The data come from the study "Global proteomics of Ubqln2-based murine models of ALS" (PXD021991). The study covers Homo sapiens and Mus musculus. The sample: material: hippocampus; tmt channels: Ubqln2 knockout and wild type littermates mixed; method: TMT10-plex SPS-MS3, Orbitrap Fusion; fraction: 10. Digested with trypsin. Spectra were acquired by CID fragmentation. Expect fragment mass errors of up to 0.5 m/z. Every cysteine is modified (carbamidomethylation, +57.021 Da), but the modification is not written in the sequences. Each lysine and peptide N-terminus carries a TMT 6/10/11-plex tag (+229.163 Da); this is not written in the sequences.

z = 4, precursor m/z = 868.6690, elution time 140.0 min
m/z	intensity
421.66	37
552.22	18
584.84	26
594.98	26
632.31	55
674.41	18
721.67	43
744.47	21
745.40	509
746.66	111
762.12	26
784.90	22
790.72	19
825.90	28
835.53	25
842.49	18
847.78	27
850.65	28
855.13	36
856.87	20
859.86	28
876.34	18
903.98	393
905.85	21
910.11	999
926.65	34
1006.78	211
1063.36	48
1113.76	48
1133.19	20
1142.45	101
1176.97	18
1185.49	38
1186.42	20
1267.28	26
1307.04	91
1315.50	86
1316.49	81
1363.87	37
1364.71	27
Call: SSVELPPYSGTLCSIQAEDELPDGQEHQR
Est. probability: 90%
Modified residues: only the fixed ones
Precursor mass error: +0.2 ppm
Share of listed intensity explained: 77%
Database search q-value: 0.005
Protein: Ubiquitin carboxyl-terminal hydrolase 10 (Usp10, P52479)
Measured neutral mass: 3470.647 Da
Ion assignments:
- b4, 632.31
- b5, 745.40
- b6, 842.49
- y24-H2O+++, 903.98
- y24+++, 910.11
- y16++, 926.65
- y17++, 1006.78
- y18++, 1063.36
- y19++, 1113.76
- y20++, 1142.45
- y21++, 1185.49
- y22++, 1267.28
- y23-NH3++ or y23-H2O++, 1307.04
- y23++, 1315.50